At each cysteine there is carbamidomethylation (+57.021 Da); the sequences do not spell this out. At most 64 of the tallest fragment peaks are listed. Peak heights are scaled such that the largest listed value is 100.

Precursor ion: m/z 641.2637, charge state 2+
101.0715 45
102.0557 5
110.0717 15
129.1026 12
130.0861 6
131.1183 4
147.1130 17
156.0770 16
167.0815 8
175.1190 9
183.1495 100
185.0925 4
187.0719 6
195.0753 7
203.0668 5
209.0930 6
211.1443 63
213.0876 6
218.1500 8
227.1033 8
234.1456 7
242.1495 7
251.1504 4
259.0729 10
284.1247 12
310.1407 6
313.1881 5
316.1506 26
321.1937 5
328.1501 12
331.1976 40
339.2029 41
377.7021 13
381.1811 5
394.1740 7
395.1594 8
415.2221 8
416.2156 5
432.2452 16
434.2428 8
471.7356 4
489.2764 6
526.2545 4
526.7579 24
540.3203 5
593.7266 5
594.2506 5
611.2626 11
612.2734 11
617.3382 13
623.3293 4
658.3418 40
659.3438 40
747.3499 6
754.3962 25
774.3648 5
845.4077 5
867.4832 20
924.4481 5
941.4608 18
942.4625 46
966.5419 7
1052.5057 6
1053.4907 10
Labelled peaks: y1 +K = 147.1130, y2 +A = 218.1500, y7 = 747.3499, y1-H2O = 129.1026, y1-NH3 = 130.0861, y3-NH3 = 316.1506, b2-CH4SO = 213.0876, b2-H2O = 259.0729, a1 = 102.0557
Proposed sequence: EM(+15.99)EEGDIEDAK
Match confidence: fairly high, 90%
Lower-ranked matches: none close
Modifications: oxidation on M2
Formula: C50H80N12O25S
Theoretical neutral mass: 1280.5078 Da
Error: +3.9 ppm
Explained intensity: 10%
Protein: Intramembrane protease 2 (imp-2, P49049)
Location: 223-233
Protein's organism: Caenorhabditis elegans
Measured neutral mass: 1280.513 Da
Order taken from the database: E1-E4, G5-D9
Another precursor seems to contribute: SDIVLHQQVSR, charge 2, m/z 641.35; its peaks: y1 = 175.1190, b2 = 203.0668, b4 = 415.2221, y4 = 489.2764, y5 = 617.3382, y6 = 754.3962, y7 = 867.4832, y8 = 966.5419

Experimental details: The study covers Caenorhabditis elegans and Homo sapiens. Protease for the digest: trypsin. MS2 spectra: HCD, acquired on Q Exactive HF.